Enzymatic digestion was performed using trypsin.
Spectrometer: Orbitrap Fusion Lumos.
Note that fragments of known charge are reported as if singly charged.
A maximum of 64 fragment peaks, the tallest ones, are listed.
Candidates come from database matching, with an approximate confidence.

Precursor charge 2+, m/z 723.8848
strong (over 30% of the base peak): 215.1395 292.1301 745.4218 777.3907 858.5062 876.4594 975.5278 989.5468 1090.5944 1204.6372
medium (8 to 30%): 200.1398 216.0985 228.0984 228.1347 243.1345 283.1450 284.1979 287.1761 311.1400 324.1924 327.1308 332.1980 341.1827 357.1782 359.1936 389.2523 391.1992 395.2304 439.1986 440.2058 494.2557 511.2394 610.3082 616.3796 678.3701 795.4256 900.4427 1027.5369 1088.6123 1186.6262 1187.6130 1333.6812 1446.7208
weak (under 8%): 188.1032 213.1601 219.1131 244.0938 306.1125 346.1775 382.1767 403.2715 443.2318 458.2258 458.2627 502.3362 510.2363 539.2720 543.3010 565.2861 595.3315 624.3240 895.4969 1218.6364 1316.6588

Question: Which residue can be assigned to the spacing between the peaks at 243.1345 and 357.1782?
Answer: The match is asparagine (N): gap 114.0437, residue mass 114.0429.

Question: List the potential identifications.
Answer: IENTMLENITLR [almost certain]

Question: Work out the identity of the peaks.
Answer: internal NT-CO = 188.1032, internal NI-CO = 200.1398, a2 = 215.1395, internal NT = 216.0985, internal NI = 228.1347, b2 = 243.1345, internal EN = 244.0938, internal TML = 346.1775, b3 = 357.1782, y3 = 389.2523, b4 = 458.2258, y4 = 502.3362, y5 = 616.3796, y6 = 745.4218, y7 = 858.5062, y8 = 989.5468, y9 = 1090.5944, y10-H2O = 1186.6262, y10-NH3 = 1187.6130, y10 = 1204.6372, y11-NH3 = 1316.6588, y11 = 1333.6812

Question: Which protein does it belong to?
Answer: DNA-directed RNA polymerase II subunit RPB1 (RPO21, P04050), residues 1263 to 1274.

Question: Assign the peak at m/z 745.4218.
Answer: The signal at m/z 745.4218 is annotated y6: the last 6 residues (ENITLR), charge 1+.

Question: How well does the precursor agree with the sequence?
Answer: By calculation the m/z is 723.8847, which means an error of +0.2 ppm.

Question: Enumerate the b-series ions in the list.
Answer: b2, b3 and b4.